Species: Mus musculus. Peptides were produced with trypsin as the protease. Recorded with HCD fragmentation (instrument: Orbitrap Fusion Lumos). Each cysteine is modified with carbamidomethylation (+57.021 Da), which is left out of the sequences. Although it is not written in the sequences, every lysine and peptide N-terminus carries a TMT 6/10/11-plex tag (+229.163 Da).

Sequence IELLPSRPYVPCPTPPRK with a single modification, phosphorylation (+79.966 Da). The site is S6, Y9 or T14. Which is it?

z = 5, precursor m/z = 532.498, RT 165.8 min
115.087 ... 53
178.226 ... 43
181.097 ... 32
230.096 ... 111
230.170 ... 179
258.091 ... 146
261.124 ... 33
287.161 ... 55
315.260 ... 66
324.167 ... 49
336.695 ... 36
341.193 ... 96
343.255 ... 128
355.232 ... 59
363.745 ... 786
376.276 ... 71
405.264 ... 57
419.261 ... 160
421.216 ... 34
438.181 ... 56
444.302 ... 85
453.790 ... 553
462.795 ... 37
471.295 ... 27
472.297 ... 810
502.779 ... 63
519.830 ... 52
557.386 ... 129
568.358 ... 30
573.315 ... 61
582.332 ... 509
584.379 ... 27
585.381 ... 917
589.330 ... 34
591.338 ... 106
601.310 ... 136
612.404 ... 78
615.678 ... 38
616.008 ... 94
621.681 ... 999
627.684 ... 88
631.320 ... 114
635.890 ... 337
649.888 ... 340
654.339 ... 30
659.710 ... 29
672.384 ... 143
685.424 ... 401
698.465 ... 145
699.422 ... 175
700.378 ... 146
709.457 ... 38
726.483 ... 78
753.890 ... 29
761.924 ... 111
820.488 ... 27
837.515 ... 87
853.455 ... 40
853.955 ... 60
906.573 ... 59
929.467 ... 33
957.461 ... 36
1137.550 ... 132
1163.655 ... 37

A fit to y8++ at 631.320, b9++ at 649.888 and b10++ at 699.422 is obtained with T14 and not with Y9. Agreement with y8++ at 631.320, b9++ at 649.888 and b10++ at 699.422 is found for T14 but not for S6. Site = T14; peptide = IELLPSRPYVPCPT(ph)PPRK.

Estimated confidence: 0.99
Peak identities: {"585.381": "b3+", "472.297": "b2+", "363.745": "y4++", "453.790": "y6-H3PO4++", "582.332": "y8-H3PO4++", "649.888": "b9++", "230.170": "tag ion", "699.422": "b10++", "700.378": "internal PSRPYV", "258.091": "internal PC", "698.465": "b4+", "601.310": "internal PSRPY", "557.386": "a3+", "343.255": "b1+", "631.320": "y8++", "230.096": "internal PC-CO", "761.924": "y11-H3PO4++", "341.193": "internal PSR", "444.302": "a2+", "726.483": "y4+", "612.404": "y3-NH3+", "376.276": "y1+", "315.260": "a1+", "502.779": "y6++", "906.573": "y6-H3PO4+", "355.232": "y4-NH3++", "405.264": "y5-H3PO4++", "519.830": "b7++", "709.457": "y4-NH3+", "1163.655": "y8-H3PO4+", "421.216": "y8+++", "261.124": "internal PY", "568.358": "b8++", "654.339": "y14+++"}